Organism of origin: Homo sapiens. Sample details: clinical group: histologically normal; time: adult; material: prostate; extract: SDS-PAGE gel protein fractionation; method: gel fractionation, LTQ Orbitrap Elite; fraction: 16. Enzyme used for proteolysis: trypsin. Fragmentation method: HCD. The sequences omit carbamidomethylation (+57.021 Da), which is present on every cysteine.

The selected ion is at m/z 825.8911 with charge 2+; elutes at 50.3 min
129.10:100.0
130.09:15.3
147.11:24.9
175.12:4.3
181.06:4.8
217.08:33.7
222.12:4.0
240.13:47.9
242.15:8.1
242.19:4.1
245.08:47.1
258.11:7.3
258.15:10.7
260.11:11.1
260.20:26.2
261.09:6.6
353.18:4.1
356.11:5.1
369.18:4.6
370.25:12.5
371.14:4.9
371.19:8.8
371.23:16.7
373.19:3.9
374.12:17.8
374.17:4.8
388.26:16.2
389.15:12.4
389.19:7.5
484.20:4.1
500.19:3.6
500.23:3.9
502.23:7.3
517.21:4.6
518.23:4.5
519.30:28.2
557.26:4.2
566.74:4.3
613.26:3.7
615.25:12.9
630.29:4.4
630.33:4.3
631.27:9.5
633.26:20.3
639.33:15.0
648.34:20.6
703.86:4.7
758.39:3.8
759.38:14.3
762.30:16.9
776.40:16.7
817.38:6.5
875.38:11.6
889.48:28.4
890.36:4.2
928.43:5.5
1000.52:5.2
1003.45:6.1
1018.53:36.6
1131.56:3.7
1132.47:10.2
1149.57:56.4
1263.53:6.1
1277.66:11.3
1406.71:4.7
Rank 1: DEEKMEIQEMQLK 0.50; else DEEKMELQEMQLK 0.50
Mass alone cannot separate the I and L versions.
Fragment matches (top candidate):
147.11,y1
260.20,y2
388.26,y3
519.30,y4
648.34,y5
776.40,y6
889.48,y7
1018.53,y8
1149.57,y9
1277.66,y10
639.33,y10²⁺
1406.71,y11
703.86,y11²⁺
245.08,b2
374.12,b3
633.26,b5
762.30,b6
875.38,b7
1003.45,b8
502.23,b8²⁺
566.74,b9²⁺
1263.53,b10
129.10,y1-H2O
130.09,y1-NH3
242.19,y2-H2O
370.25,y3-H2O
371.23,y3-NH3
630.33,y5-H2O
758.39,y6-H2O
759.38,y6-NH3
1000.52,y8-H2O
1131.56,y9-H2O
356.11,b3-H2O
484.20,b4-H2O
615.25,b5-H2O
217.08,a2
817.38,prec-NH3²⁺
240.13,internal EK-H2O
242.15,internal IQ
258.11,internal QE
258.15,internal EK
260.11,internal MQ
261.09,internal ME
353.18,internal EIQ-H2O
371.14,internal QEM-H2O
371.19,internal EIQ
373.19,internal MQL
374.17,internal MEI
389.15,internal QEM
389.19,internal EKM
500.23,internal EIQE
517.21,internal QEMQ
518.23,internal EEKM